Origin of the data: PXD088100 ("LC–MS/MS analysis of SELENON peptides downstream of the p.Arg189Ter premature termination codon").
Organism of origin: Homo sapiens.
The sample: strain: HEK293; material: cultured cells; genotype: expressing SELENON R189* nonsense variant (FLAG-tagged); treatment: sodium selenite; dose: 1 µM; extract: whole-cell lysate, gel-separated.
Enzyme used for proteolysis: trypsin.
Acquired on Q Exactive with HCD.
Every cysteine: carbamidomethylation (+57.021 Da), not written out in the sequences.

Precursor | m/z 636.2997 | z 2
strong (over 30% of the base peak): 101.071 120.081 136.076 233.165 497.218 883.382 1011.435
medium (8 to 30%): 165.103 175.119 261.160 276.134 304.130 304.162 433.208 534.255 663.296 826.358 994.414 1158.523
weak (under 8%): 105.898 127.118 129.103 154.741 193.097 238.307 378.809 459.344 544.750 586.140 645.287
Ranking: {"LFQGYETEER": "near certain"}
Modifications: none
Elemental formula: C56H82N14O20
Calculated monoisotopic mass: 1270.5830 Da
Mass error: +1.5 ppm
Share of listed intensity explained: 90%
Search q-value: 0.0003
Order not shown by the fragments: none
Fragment ions:
ion	m/z
y_1	175.119
y_2	304.162
y_3	433.208
y_4	534.255
y_5	663.296
y_6	826.358
y_7	883.382
y_8	1011.435
y_9	1158.523
b_2	261.160
y_5-H2O	645.287
y_8-NH3	994.414
y_8-H2O++	497.218
a_2	233.165
int(FQ)	276.134
imm(Q)	101.071
imm(F)	120.081
imm(Y)	136.076